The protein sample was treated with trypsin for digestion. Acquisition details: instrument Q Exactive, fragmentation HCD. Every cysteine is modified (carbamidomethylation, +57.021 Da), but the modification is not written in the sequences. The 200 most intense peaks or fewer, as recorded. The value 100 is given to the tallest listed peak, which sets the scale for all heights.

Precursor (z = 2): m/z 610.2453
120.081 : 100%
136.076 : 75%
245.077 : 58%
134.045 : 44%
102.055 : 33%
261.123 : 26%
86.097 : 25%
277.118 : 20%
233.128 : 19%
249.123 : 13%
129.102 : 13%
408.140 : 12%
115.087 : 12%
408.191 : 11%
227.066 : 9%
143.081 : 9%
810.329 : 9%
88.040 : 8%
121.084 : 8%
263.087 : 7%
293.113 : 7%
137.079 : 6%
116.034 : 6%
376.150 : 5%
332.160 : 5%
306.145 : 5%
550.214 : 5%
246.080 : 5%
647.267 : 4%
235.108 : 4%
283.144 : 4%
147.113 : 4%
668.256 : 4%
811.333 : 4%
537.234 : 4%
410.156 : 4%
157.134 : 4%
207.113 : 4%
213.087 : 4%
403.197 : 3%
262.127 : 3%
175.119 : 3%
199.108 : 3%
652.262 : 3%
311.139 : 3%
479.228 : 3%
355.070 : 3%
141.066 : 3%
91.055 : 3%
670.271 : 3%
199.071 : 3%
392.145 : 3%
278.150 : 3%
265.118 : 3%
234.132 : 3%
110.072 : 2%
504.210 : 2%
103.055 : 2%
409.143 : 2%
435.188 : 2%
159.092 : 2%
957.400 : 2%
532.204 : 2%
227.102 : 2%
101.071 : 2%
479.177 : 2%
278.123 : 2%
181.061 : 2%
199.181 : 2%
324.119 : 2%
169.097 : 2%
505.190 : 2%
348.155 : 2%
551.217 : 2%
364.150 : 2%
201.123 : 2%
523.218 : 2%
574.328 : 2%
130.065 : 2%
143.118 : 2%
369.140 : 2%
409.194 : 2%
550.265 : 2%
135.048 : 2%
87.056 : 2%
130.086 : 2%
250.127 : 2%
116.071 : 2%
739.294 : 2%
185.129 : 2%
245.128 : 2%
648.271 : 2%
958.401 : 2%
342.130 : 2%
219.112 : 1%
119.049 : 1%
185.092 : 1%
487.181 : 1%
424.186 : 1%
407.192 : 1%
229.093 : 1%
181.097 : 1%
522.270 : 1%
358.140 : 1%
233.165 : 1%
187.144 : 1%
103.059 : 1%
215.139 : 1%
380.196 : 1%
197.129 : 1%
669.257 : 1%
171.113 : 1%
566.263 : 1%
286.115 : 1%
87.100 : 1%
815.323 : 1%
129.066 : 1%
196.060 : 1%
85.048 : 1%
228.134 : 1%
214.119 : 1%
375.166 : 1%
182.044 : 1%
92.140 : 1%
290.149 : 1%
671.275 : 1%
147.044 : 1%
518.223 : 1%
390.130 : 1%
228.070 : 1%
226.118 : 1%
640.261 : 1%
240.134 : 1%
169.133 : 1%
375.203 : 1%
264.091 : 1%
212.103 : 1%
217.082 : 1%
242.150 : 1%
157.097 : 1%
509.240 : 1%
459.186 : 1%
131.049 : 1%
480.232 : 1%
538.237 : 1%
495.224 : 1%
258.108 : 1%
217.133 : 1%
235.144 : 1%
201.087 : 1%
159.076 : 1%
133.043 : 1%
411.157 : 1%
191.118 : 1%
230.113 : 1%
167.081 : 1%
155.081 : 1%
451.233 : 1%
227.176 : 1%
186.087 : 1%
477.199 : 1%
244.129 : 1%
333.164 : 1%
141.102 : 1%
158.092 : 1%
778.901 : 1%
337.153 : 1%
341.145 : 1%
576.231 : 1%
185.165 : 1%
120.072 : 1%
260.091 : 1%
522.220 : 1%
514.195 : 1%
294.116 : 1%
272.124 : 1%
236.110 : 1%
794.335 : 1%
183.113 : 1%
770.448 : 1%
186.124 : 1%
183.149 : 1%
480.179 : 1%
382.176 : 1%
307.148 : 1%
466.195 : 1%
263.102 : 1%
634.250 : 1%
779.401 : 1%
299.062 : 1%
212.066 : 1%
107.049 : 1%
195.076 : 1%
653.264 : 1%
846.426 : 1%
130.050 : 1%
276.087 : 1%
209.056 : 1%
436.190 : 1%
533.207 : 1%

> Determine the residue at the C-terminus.
Aspartate (D)

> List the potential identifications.
AAYEDPYFED (prob. 99%)

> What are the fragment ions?
88.040: imm(D)
102.055: imm(E)
103.059: imm(E) M+1
115.087: a2
116.034: y1-H2O
120.081: imm(F)
121.084: imm(F) M+1
134.045: y1
135.048: y1 M+1
136.076: imm(Y)
137.079: imm(Y) M+1
143.081: b2
185.092: DP-CO internal
207.113: AY-CO internal
213.087: DP internal
233.128: PY-CO internal
234.132: PY-CO internal M+1
235.108: AY internal
236.110: AY internal M+1
245.077: y2-H2O
246.080: y2-H2O M+1
249.123: FE-CO internal
250.127: FE-CO internal M+1
261.123: PY internal
262.127: PY internal M+1
263.087: y2
264.091: y2 M+1
265.118: YE-CO internal
277.118: FE internal
278.123: FE internal M+1
278.150: a3
283.144: YF-CO internal
293.113: YE internal
294.116: YE internal M+1
306.145: b3
307.148: b3 M+1
311.139: YF internal
324.119: EDP-H2O internal
342.130: EDP internal
364.150: AYE internal
376.150: DPY internal
390.130: YED-H2O internal
392.145: y3-H2O
407.192: a4
408.140: YED internal
408.191: PYF internal
409.143: YED internal M+1
409.194: PYF internal M+1
410.156: y3
411.157: y3 M+1
435.188: b4
436.190: b4 M+1
479.177: AYED internal
480.179: AYED internal M+1
505.190: YEDP internal
522.220: a5
523.218: DPYF internal
532.204: b5-H2O
533.207: b5-H2O M+1
537.234: PYFE internal
538.237: PYFE internal M+1
550.214: b5
551.217: b5 M+1
647.267: b6
648.271: b6 M+1
652.262: y5-H2O
653.264: y5-H2O M+1
670.271: y5
671.275: y5 M+1
810.329: b7
811.333: b7 M+1
957.400: b8
958.401: b8 M+1